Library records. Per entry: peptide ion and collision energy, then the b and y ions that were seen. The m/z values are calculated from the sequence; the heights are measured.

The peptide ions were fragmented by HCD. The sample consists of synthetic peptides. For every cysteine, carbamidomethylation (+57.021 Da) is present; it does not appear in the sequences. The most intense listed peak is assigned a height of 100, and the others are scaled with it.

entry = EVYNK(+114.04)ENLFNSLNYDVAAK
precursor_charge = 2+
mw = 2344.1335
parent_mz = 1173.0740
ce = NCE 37
289.187;100 (y(3))
388.255;83 (y(4))
218.150;74 (y(2))
780.389;57 (y(7))
229.118;54 (b(2))
147.113;51 (y(1))
503.282;51 (y(5))
666.346;49 (y(6))
1094.548;42 (y(10))
980.505;36 (y(9))
1241.616;36 (y(11))
893.473;27 (y(8))
506.225;22 (b(4))
1354.700;22 (y(12))
1468.743;20 (y(13))
748.362;12 (b(5))

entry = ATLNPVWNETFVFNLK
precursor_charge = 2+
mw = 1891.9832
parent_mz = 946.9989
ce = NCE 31
1297.658;100 (y(10))
1493.779;87 (y(12))
1111.578;66 (y(9))
521.308;64 (y(4))
868.493;35 (y(7))
374.240;34 (y(3))
747.393;29 (y(12)(2+))
997.535;29 (y(8))
173.092;27 (b(2))
147.113;25 (y(1))
620.377;24 (y(5))
1396.726;21 (y(11))
260.197;20 (y(2))
400.219;20 (b(4))
497.272;17 (b(5))
767.445;16 (y(6))
1607.822;12 (y(13))
596.340;11 (b(6))
286.176;7 (b(3))

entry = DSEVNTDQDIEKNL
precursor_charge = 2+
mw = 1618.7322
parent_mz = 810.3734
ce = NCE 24
332.109;100 (b(3))
1189.570;74 (y(10))
431.177;53 (b(4))
374.240;43 (y(3))
503.282;41 (y(4))
246.145;34 (y(2))
1075.527;31 (y(9))
974.479;24 (y(8))
744.826;17 (b(13)(2+))
1288.638;16 (y(11))
731.393;15 (y(6))
646.268;14 (b(6))
1117.464;13 (b(10))
1246.507;13 (b(11))
859.452;12 (y(7))
1004.380;12 (b(9))
545.220;11 (b(5))
203.066;10 (b(2))
616.366;9 (y(5))
644.823;9 (y(11)(2+))
687.805;7 (b(12)(2+))
709.344;7 (y(12)(2+))
761.295;6 (b(7))
889.353;6 (b(8))
595.288;3 (y(10)(2+))
1374.602;3 (b(12))
132.102;2 (y(1))

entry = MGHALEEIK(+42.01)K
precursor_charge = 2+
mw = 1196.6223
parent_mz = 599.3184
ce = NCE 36
317.218;100 (y(2))
326.128;68 (b(3))
872.509;45 (y(7))
768.334;36 (b(7))
505.287;34 (y(8)(2+))
801.472;34 (y(6))
397.165;32 (b(4))
147.113;27 (y(1))
688.388;20 (y(5))
430.302;19 (y(3))
510.249;19 (b(5))
639.292;18 (b(6))
881.419;16 (b(8))
559.345;13 (y(4))
533.798;10 (y(9)(2+))
1066.589;4 (y(9))
1051.524;1 (b(9))

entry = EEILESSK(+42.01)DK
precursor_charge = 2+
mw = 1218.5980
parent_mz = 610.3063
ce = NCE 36
259.092;100 (b(2))
606.309;97 (y(5))
735.352;88 (y(6))
848.436;82 (y(7))
519.277;34 (y(4))
432.245;31 (y(3))
961.520;25 (y(8))
262.140;24 (y(2))
372.177;14 (b(3))
147.113;8 (y(1))
1090.563;1 (y(9))

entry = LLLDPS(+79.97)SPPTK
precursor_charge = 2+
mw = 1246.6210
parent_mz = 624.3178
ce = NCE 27
227.175;100 (b(2))
1021.460;59 (y(9))
793.349;52 (y(7))
397.178;32 (y(7)(2+))
442.266;31 (y(4))
455.286;27 (b(4))
908.376;20 (y(8))
147.113;19 (y(1))
511.234;12 (y(9)(2+))
340.259;11 (b(3))
529.298;10 (y(5))
1134.544;8 (y(10))
567.776;7 (y(10)(2+))

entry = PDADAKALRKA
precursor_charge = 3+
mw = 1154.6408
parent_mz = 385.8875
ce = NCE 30
558.372;100 (y(5))
529.801;60 (y(10)(2+))
379.256;45 (y(7)(2+))
399.151;44 (b(4))
487.335;33 (y(4))
213.087;25 (b(2))
472.288;22 (y(9)(2+))
343.737;19 (y(6)(2+))
284.124;14 (b(3))
436.769;14 (y(8)(2+))
686.467;14 (y(6))
279.690;8 (y(5)(2+))
374.251;8 (y(3))
757.504;7 (y(7))
470.188;6 (b(5))
218.150;5 (y(2))
872.531;5 (y(8))
244.171;2 (y(4)(2+))

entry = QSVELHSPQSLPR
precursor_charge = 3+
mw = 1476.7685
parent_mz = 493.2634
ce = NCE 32
697.399;100 (y(6))
472.288;66 (y(4))
784.431;58 (y(7))
349.203;41 (y(6)(2+))
461.249;34 (y(8)(2+))
272.172;30 (y(2))
600.346;22 (y(5))
582.312;20 (y(10)(2+))
517.791;14 (y(9)(2+))
631.846;12 (y(11)(2+))
385.256;11 (y(3))
175.119;9 (y(1))
675.362;9 (y(12)(2+))
921.490;9 (y(8))
392.719;7 (y(7)(2+))
216.098;6 (b(2))
878.437;2 (b(8))
1034.574;2 (y(9))
315.166;1 (b(3))
347.680;1 (b(6)(2+))
694.352;1 (b(6))